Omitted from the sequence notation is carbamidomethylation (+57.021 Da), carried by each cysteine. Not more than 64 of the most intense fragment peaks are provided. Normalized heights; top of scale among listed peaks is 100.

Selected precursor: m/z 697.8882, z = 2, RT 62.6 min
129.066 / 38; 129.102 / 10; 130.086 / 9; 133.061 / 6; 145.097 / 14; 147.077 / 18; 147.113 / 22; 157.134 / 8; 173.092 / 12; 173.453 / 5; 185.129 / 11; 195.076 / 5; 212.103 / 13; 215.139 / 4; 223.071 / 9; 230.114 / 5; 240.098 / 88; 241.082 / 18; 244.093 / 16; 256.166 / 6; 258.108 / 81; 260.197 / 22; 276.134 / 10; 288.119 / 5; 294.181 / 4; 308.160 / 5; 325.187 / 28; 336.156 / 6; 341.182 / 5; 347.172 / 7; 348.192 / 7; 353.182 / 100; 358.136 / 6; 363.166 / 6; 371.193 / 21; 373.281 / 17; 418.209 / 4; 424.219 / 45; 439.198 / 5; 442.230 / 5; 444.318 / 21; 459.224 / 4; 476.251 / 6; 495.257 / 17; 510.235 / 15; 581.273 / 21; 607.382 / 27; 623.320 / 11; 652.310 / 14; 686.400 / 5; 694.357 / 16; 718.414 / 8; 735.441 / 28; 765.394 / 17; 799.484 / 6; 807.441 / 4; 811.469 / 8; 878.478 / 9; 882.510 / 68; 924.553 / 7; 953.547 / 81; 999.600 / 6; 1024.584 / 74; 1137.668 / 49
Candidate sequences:
1. EQLAAFQYAIIK - 0.99
Formula: C66H103N15O18
Calculated mass: 1393.7606 Da
Precursor error: +0.9 ppm
Explained intensity: 73%
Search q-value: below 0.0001
Protein match: Peptidyl-prolyl cis-trans isomerase (ppiA, A0AA86AKK2)
Taxon: Sulfurospirillum multivorans
Observed mass: 1393.762 Da
Residues the ladder does not order: E1-Q2
Matched peaks:
  147.113 y1+
  260.197 y2+
  373.281 y3+
  444.318 y4+
  607.382 y5+
  735.441 y6+
  882.510 y7+
  953.547 y8+
  1024.584 y9+
  1137.668 y10+
  258.108 b2+
  371.193 b3+
  442.230 b4+
  129.102 y1-H2O+
  130.086 y1-NH3+
  718.414 y6-NH3+
  240.098 b2-H2O+
  241.082 b2-NH3+
  353.182 b3-H2O+
  424.219 b4-H2O+
  495.257 b5-H2O+
  230.114 a2+
  157.134 internal LA-CO
  185.129 internal LA
  256.166 internal LAA
  276.134 internal FQ
  347.172 internal AFQ
  348.192 internal YAI
  363.166 internal QYA
  418.209 internal AAFQ
  439.198 internal FQY
  476.251 internal QYAI
  510.235 internal AFQY

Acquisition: Organisms in this study: Sulfurospirillum multivorans and Sulfurospirillum cavolei NBRC 109482. The sample: material: cells; extract: crude extract, short SDS gel cleanup. Digested with trypsin. Peptides were fragmented with HCD and the spectra were recorded on Orbitrap Fusion.